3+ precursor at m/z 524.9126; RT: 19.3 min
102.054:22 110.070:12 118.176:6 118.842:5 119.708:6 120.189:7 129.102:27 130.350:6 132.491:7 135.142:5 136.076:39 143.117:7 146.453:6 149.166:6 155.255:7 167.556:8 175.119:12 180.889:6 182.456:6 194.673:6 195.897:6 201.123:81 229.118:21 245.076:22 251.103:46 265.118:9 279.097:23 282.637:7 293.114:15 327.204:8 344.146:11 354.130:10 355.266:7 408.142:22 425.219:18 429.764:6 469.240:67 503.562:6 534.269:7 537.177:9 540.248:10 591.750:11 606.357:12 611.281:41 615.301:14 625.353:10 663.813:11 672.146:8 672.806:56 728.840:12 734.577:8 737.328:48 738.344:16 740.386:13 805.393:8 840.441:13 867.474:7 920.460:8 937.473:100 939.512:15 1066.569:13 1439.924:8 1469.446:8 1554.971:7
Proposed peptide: VEDYEPTKADSYR
ID confidence: 0.99
Mods: none; Calculated mass: 1571.7104 Da; Intensity explained: 62%; Bond coverage: 7 of 12; Precursor neutral mass: 1571.716 Da; Order taken from the database: Y4-E5, P6-K8, A9-D10, S11-Y12
Annotated peaks:
m/z 102.05: Imm-E
m/z 136.08: Imm-Y
m/z 175.12: y1
m/z 201.12: a2
m/z 229.12: b2
m/z 245.08: internal ED
m/z 251.10: internal SY
m/z 265.12: internal YE-CO
m/z 279.10: internal DY
m/z 293.11: internal YE
m/z 327.20: internal PTK
m/z 344.15: b3
m/z 408.14: internal EDY
m/z 425.22: y3
m/z 469.24: y8(2+)
m/z 611.28: y5
m/z 672.81: y11(2+)
m/z 737.33: y12(2+)
m/z 937.47: y8

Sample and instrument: Sample source (organism): Homo sapiens. The data were collected using HCD fragmentation.